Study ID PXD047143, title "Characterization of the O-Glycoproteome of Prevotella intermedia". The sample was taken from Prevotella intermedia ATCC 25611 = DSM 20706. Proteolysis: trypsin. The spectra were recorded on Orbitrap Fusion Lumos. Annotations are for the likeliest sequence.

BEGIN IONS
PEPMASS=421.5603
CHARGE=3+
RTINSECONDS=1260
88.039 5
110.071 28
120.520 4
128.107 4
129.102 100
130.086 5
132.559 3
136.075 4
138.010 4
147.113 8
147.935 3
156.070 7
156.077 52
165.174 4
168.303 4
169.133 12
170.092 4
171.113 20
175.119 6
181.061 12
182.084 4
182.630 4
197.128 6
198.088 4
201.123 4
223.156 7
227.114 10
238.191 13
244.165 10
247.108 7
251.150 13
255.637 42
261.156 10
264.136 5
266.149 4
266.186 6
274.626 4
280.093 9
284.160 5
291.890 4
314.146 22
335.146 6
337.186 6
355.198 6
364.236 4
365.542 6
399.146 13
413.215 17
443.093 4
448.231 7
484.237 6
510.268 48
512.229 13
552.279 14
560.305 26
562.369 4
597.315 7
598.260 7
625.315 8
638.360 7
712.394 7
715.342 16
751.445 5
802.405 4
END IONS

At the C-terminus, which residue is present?
Histidine, H.

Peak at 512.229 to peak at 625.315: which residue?
The interval measures 113.086 and matches leucine or isoleucine (L/I), residue mass 113.084.

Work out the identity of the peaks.
110.07 (immonium H), 156.08 (y1+), 198.09 (b2-CH4SO+), 227.11 (y2+), 255.64 (y5++), 266.15 (int PVS-H2O), 284.16 (int PVS), 314.15 (y3+), 335.15 (b3-CH4SO+), 355.20 (int PVSA), 364.24 (int HLL), 399.15 (b3+), 413.22 (y4+), 448.23 (b4-CH4SO+), 484.24 (a4+), 510.27 (y5+), 512.23 (b4+), 597.32 (a5+), 625.32 (b5+), 638.36 (y6+), 751.45 (y7+)

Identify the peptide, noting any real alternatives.
NM(ox)HLLKPVSAH
How sure: 0.90
Other contenders: NMH(ox)LLKPVSAH - 0.10
Same sequence; the site is what is uncertain.